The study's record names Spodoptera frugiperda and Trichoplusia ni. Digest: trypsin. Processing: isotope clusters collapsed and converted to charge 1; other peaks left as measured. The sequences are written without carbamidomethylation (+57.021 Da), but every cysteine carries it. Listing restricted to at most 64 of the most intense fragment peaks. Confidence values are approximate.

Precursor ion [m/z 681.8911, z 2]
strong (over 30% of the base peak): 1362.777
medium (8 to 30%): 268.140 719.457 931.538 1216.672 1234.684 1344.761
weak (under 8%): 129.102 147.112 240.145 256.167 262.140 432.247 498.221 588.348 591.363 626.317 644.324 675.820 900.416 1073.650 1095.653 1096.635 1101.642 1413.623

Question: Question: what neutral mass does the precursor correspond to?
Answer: M = (m/z − 1.00728) × 2 = 1361.768 Da.

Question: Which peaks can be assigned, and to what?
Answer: 129.102 y1-H2O; 147.112 y1; 240.145 a2; 262.140 y2; 268.140 b2; 432.247 y4; 498.221 PDGLD internal; 591.363 b5; 626.317 y6-H2O; 644.324 y6; 719.457 b6; 931.538 b8; 1073.650 a10; 1095.653 y10; 1101.642 b10; 1216.672 b11; 1362.777 precursor

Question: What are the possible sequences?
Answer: (-17.03)-QRPLLKPDGLDK
Confidence: confident, 99%

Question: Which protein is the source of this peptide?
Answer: Zinc finger CCHC domain-containing protein 24-like (LOC113497484, A0A7E5VWZ5, Trichoplusia ni), residues 49 to 60.

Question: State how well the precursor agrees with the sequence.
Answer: The calculated m/z comes out at 681.8906, for an error of +0.7 ppm.

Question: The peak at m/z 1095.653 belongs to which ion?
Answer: The signal at m/z 1095.653 corresponds to y10, namely the last 10 residues (PLLKPDGLDK), charge 1+.